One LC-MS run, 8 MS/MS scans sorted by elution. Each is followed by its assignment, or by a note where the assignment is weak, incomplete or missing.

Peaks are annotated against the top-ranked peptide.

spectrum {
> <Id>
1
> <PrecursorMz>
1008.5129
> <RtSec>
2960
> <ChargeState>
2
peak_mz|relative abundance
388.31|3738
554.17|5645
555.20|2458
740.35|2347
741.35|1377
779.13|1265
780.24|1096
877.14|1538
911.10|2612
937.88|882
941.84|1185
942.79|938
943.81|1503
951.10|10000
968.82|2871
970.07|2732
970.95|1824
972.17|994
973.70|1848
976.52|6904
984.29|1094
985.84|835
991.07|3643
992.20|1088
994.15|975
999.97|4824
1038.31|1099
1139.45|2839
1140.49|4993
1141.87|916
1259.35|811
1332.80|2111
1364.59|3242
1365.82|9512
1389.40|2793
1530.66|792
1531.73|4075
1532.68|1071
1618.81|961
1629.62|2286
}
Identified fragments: 388.31 -> b2, 554.17 -> b4-H3PO4, 555.20 -> b4-H3PO4 isotope, 740.35 -> y6, 741.35 -> y6 isotope, 779.13 -> b6-H3PO4, 877.14 -> b6, 1139.45 -> y10, 1259.35 -> b10-NH3, 1364.59 -> y12, 1530.66 -> y14-H3PO4, 1531.73 -> y13, 1532.68 -> y13 isotope, 1629.62 -> b14-H3PO4
Rank 1: (tmt)-ASPS(ph)PQPSSQPLQINR
Estimated probability: 0.80
Next best: (tmt)-AS(ph)PSPQPSSQPLQINR, probability 0.05
The doubt is over which residue is modified.

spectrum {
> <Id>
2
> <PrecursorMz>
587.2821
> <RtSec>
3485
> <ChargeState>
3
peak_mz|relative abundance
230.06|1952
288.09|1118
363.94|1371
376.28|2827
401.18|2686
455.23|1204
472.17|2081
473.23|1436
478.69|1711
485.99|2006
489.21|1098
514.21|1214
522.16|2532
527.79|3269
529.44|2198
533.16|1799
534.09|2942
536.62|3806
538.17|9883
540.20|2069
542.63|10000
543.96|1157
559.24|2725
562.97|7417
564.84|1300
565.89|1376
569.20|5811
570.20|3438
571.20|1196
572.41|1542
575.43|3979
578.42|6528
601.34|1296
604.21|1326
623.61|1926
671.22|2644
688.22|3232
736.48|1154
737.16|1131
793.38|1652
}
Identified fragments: 288.09 -> y2, 401.18 -> y3, 472.17 -> b7++, 514.21 -> y4, 527.79 -> b8-H2O++, 536.62 -> b8++, 601.34 -> y5, 623.61 -> b10++, 737.16 -> b12++ or y13++, 793.38 -> b13++
Rank 1: (tmt)-GGDTS(ph)DTESSIIIR
Estimated probability: 0.50
Next best: (tmt)-GGDT(ph)SDTESSIIIR, probability 0.25; (tmt)-GGDTSDT(ph)ESSIIIR, probability 0.15
The doubt is over which residue is modified.

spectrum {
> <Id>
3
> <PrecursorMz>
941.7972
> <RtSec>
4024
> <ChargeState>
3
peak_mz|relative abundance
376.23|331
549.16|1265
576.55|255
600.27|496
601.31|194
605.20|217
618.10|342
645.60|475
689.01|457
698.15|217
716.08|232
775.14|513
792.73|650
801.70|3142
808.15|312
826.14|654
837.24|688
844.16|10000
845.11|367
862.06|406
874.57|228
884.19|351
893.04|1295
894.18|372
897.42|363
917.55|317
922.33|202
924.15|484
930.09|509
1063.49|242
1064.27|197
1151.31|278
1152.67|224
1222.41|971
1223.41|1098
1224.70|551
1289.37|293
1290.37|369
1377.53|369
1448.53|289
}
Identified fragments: 376.23 -> y1, 600.27 -> b4-H3PO4, 601.31 -> b4-H3PO4 isotope, 605.20 -> y3, 698.15 -> b4, 801.70 -> y13++, 1222.41 -> b9, 1224.70 -> b21++, 1289.37 -> y9
Rank 1: (tmt)-TSS(ph)IPVQEAPGASPEEEEATQK(tmt)
Estimated probability: 0.45
Next best: (tmt)-TS(ph)SIPVQEAPGASPEEEEATQK(tmt), probability 0.40; (tmt)-T(ph)SSIPVQEAPGASPEEEEATQK(tmt), probability 0.05
The doubt is over which residue is modified.

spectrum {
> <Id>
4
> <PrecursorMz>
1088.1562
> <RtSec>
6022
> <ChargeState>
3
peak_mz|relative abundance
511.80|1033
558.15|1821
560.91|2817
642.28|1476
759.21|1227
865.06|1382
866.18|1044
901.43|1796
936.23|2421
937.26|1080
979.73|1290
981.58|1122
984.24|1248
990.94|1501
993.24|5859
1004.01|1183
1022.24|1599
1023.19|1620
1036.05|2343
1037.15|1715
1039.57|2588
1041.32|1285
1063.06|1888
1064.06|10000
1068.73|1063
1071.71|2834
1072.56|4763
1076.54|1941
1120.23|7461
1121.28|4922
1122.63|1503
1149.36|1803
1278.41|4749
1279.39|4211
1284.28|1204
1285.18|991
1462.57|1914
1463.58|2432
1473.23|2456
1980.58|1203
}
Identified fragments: 558.15 -> y6, 560.91 -> y11++, 642.28 -> y12++, 759.21 -> b5, 936.23 -> y9, 937.26 -> y9 isotope, 981.58 -> b16-H2O++, 993.24 -> y19++, 1022.24 -> y11-H3PO4, 1023.19 -> y10, 1063.06 -> b17-H2O++, 1071.71 -> b17++, 1120.23 -> y11, 1121.28 -> y11 isotope, 1149.36 -> b8, 1278.41 -> b9, 1279.39 -> b9 isotope, 1462.57 -> b11, 1463.58 -> b25-H2O++
Rank 1: (tmt)-TISIDENM(ox)EPSPTGDFYPSPNS(ph)PAAGSR
Estimated probability: 0.85

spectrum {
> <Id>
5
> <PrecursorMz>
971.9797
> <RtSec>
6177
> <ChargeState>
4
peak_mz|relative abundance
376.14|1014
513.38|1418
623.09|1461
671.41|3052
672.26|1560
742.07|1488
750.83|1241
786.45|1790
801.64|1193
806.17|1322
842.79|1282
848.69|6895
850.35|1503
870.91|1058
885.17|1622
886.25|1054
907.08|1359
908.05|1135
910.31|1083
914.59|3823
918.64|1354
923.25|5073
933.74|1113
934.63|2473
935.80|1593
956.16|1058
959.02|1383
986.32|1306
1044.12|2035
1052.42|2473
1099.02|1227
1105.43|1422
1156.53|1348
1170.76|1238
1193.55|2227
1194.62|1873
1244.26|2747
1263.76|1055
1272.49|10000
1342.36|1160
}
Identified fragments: 376.14 -> y1, 623.09 -> y8++ or y9-H3PO4++, 671.41 -> b5, 672.26 -> b5 isotope, 850.35 -> y10++, 923.25 -> y6-H3PO4, 986.32 -> b8, 1105.43 -> y26+++, 1156.53 -> b10, 1193.55 -> y17++, 1244.26 -> y18++, 1272.49 -> b21++, 1342.36 -> y9
Rank 1: (tmt)-AVDGVTLTGINQTGDQSGQNK(tmt)PGS(ph)VSS(ph)YEK(tmt)
Estimated probability: 0.25
Next best: (tmt)-AVDGVTLTGINQTGDQSGQNK(tmt)PGSVS(ph)S(ph)YEK(tmt), probability 0.25; (tmt)-AVDGVTLTGINQTGDQSGQNK(tmt)PGS(ph)VS(ph)SYEK(tmt), probability 0.15; (tmt)-AVDGVTLTGINQTGDQSGQNK(tmt)PGSVSS(ph)Y(ph)EK(tmt), probability 0.05
The doubt is over which residue is modified.

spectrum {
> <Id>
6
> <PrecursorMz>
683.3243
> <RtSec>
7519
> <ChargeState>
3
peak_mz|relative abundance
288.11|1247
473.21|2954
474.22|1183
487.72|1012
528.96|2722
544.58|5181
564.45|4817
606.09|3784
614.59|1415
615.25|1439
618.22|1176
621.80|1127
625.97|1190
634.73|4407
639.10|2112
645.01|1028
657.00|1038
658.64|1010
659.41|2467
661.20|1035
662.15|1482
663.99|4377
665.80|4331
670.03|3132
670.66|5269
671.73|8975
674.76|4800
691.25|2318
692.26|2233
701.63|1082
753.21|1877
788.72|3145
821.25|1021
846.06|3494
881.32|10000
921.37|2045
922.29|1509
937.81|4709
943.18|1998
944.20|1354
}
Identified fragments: 288.11 -> y2, 473.21 -> y4, 474.22 -> y4 isotope, 564.45 -> b8++, 614.59 -> b9++, 618.22 -> y11++, 661.20 -> y12++, 691.25 -> y6, 753.21 -> b11++ or y14-H3PO4++, 788.72 -> b12++, 881.32 -> b14++, 921.37 -> y8, 922.29 -> y8 isotope, 937.81 -> b15++, 943.18 -> b6, 944.20 -> b6 isotope
Rank 1: (tmt)-TNS(ph)DSELATEFANAIR
Estimated probability: 0.55
Next best: (tmt)-TNSDS(ph)ELATEFANAIR, probability 0.35; (tmt)-T(ph)NSDSELATEFANAIR, probability 0.10
The doubt is over which residue is modified.

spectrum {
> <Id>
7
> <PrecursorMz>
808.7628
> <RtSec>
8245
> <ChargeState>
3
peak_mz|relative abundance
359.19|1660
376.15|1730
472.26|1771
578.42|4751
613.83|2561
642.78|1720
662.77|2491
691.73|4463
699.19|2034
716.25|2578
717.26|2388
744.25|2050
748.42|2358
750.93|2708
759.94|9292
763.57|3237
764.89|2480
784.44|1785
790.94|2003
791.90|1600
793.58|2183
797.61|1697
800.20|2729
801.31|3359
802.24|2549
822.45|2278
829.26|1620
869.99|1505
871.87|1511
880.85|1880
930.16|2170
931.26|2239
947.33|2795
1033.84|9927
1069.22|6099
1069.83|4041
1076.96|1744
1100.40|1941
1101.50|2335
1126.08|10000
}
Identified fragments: 359.19 -> y3, 472.26 -> y4, 578.42 -> b11-H3PO4++, 613.83 -> b12-H3PO4++, 642.78 -> y13++, 662.77 -> b12++, 691.73 -> b13++, 716.25 -> b6, 744.25 -> y7, 763.57 -> b15-H3PO4++, 801.31 -> y8, 829.26 -> b7, 930.16 -> y9, 1033.84 -> y21++ or b20++, 1069.22 -> b21++, 1100.40 -> y11
Rank 1: (tmt)-AGSATVLSGS(ph)IAGLEGGSQLALR
Estimated probability: 0.40
Next best: (tmt)-AGSATVLS(ph)GSIAGLEGGSQLALR, probability 0.40
The doubt is over which residue is modified.

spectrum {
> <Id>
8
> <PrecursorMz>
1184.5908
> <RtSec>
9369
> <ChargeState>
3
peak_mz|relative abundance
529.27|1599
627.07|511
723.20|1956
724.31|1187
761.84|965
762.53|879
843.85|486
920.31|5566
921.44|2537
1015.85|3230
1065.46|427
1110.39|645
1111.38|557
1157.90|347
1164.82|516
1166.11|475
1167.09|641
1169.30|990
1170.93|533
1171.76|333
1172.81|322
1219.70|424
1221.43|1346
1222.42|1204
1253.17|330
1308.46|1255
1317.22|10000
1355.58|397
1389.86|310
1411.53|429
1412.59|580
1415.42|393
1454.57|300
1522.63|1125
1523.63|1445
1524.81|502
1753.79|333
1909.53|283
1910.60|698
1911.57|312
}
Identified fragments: 529.27 -> b3-H3PO4, 627.07 -> b3, 723.20 -> y7 or b5-H3PO4, 761.84 -> y15++, 843.85 -> y16++, 920.31 -> b6, 921.44 -> b6 isotope, 1015.85 -> b16++, 1170.93 -> y22++, 1219.70 -> y23++, 1221.43 -> y12, 1222.42 -> y12 isotope, 1308.46 -> b10, 1355.58 -> b23-H2O++, 1522.63 -> y15
Rank 1: (tmt)-SET(ph)PPVPPPPPYLANYPGFPENGTPGPPISR
Estimated probability: 0.60
Next best: (tmt)-S(ph)ETPPVPPPPPYLANYPGFPENGTPGPPISR, probability 0.25
The doubt is over which residue is modified.

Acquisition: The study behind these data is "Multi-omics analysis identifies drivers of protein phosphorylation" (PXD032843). The biological source of the sample is Mus musculus. The study asks which genetic factors drive protein phosphorylation across genetically diverse mice. Heart, kidney and liver from one male and one female mouse of each of 58 Collaborative Cross strains were profiled for proteins, phosphopeptides and transcripts. Phosphorylation QTL were mapped and mediation analysis identified kinases and other regulators. Each run is a TMT multiplex of many mice. Urea lysis, reduction/alkylation, Lys-C/trypsin digestion, TMT16plex (heart, kidney) or TMT11plex (liver) labelling with pooled reference channel, Fe-NTA phosphopeptide enrichment; nanoLC on Orbitrap Eclipse/Lumos, SPS-MS3, FAIMS. Conditions of this sample: strain: Collaborative Cross strains (mixed in multiplex); material: liver; treatment: fasted 6 hours; extract: Fe-NTA phosphopeptide enrichment; multiplexed samples: male and female mice of 58 Collaborative Cross strains plus pooled reference. The peptides come from proteins digested with trypsin. Fragmentation method: CID. Fragments were measured at unit resolution, so match them within 0.5 m/z.